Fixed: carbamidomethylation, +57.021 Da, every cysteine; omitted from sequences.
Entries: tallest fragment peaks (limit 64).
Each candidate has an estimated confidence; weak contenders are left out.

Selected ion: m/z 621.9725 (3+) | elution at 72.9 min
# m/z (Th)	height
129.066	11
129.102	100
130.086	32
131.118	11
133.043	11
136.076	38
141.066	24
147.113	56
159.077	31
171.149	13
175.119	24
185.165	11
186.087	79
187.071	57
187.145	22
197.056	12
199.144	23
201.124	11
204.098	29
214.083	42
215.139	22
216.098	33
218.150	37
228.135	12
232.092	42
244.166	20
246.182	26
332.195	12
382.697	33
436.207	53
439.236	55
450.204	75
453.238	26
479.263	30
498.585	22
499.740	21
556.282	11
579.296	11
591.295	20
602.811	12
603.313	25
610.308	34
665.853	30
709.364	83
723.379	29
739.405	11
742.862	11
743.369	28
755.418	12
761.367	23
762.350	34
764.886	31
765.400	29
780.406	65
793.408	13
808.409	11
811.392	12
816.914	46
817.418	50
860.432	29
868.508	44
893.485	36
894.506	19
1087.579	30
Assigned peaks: -
Leading candidate: no peptide assigned

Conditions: The analysed material came from Nematostella vectensis. The protease used was trypsin. Run on Q Exactive, fragmented with HCD.